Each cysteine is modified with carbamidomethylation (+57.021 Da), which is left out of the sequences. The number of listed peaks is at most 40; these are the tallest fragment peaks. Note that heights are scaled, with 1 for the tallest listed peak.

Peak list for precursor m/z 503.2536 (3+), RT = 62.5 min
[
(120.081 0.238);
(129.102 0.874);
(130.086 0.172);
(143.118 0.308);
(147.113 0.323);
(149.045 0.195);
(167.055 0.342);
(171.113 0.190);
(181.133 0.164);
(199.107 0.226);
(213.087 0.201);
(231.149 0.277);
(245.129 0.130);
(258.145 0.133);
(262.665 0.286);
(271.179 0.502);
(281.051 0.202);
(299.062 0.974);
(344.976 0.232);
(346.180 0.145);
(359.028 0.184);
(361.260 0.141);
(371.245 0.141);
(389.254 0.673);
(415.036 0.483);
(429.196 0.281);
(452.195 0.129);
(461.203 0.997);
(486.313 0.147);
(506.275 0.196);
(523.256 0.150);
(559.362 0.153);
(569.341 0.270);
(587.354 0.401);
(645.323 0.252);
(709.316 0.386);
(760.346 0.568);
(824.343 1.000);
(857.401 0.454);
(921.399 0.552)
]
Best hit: KIFPTPN(+0.98)GEM(+15.99)TQK
Probability correct: 99%
Mods: deamidation on N7 and oxidation on M10
Chemical formula: C66H106N16O22S
Monoisotopic mass: 1506.7388 Da
Error: +0.1 ppm
Cleavages seen: 7 of 12
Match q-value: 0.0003
Taxon: Saccharomyces cerevisiae
Precursor neutral mass: 1506.739 Da
Order not fixed by the main ion series: K1-F3, G8-E9, M10-Q12
Labelled peaks:
[
(120.081 0.238) <imm F>;
(129.102 0.874) <y1-H2O>;
(130.086 0.172) <y1-NH3>;
(143.118 0.308) <unassigned>;
(147.113 0.323) <y1>;
(149.045 0.195) <unassigned>;
(167.055 0.342) <unassigned>;
(171.113 0.190) <internal PT-CO>;
(181.133 0.164) <unassigned>;
(199.107 0.226) <internal PT>;
(213.087 0.201) <internal PN(+0.98)>;
(231.149 0.277) <unassigned>;
(245.129 0.130) <internal FP>;
(258.145 0.133) <y2-NH3>;
(262.665 0.286) <unassigned>;
(271.179 0.502) <unassigned>;
(281.051 0.202) <unassigned>;
(299.062 0.974) <unassigned>;
(344.976 0.232) <unassigned>;
(346.180 0.145) <unassigned>;
(359.028 0.184) <unassigned>;
(361.260 0.141) <a3>;
(371.245 0.141) <b3-H2O>;
(389.254 0.673) <b3>;
(415.036 0.483) <unassigned>;
(429.196 0.281) <unassigned>;
(452.195 0.129) <y8-H2O²⁺>;
(461.203 0.997) <y8²⁺>;
(486.313 0.147) <b4>;
(506.275 0.196) <unassigned>;
(523.256 0.150) <y4>;
(559.362 0.153) <a5>;
(569.341 0.270) <b5-H2O>;
(587.354 0.401) <b5>;
(645.323 0.252) <y6-CH4SO>;
(709.316 0.386) <y6>;
(760.346 0.568) <y7-CH4SO>;
(824.343 1.000) <y7>;
(857.401 0.454) <y8-CH4SO>;
(921.399 0.552) <y8>
]

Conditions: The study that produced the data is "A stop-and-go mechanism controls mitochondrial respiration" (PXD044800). The sample material stems from Saccharomyces cerevisiae. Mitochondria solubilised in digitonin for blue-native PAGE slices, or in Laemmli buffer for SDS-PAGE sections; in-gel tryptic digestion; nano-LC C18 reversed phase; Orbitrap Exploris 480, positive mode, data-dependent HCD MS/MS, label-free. Sample details: material: mitochondria. The protease here was trypsin. Acquisition instrument: Orbitrap Exploris 480.